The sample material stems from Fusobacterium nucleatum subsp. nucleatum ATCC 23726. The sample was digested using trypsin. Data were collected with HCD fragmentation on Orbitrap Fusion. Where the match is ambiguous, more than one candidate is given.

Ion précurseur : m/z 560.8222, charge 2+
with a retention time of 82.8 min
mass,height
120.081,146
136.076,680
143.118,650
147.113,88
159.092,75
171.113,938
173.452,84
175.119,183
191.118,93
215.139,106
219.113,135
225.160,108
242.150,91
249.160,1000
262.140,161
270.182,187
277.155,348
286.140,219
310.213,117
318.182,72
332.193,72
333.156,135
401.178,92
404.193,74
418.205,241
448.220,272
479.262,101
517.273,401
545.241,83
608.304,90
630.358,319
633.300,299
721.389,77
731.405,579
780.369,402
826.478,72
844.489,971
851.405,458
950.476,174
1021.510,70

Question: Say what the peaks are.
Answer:
mz,ion
175.12,y1
418.21,y4
517.27,y5
630.36,y6
731.41,y7
844.49,y8
277.16,b2
401.18,y4-NH3
826.48,y8-H2O
249.16,a2
215.14,int. LT
136.08,Imm-Y

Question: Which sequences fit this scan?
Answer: YILTIVGGER, 0.99
Apparently also in the isolation window: VAVAFANWDK [z=2] - y1 147.11, b2 171.11, y2 262.14, b3 270.18, y3 448.22, y5 633.30, y6 780.37, y7 851.41, y8 950.48, y9 1021.51